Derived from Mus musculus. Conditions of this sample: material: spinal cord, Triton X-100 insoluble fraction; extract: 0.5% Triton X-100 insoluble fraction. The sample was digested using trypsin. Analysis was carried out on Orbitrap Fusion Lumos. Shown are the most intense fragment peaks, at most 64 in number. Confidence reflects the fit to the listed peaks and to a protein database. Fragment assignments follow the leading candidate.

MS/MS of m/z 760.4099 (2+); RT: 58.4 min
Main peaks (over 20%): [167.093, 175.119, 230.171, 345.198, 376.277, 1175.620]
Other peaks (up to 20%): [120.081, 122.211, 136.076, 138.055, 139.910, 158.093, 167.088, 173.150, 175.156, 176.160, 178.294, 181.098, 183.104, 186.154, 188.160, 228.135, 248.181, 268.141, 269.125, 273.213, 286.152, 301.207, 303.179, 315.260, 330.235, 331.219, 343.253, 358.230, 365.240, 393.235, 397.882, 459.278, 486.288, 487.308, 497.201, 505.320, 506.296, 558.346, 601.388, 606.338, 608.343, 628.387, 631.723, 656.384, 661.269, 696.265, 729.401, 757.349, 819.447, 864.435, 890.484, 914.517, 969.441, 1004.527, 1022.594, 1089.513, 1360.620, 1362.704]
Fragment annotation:
* 175.119 = y(1)
* 303.179 = y(2)
* 864.435 = y(7)
* 1175.620 = y(10)
* 345.198 = b(1)
* 656.384 = b(4)
* 819.447 = b(5)
* 890.484 = b(6)
* 1004.527 = b(7)
* 158.093 = y(1)-NH3
* 286.152 = y(2)-NH3
* 628.387 = a(4)
* 136.076 = immonium Y
* 230.171 = cleaved tag
Candidate: [TMT6plex]-DPTLYANNVQR
Posterior probability: 0.99
Intensity explained: 44% | Cleavages seen: 7 of 10 | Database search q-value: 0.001 | Taxon: Mus musculus | Observed mass: 1518.805 Da | Residues the ladder does not order: P2-L4, N8-V9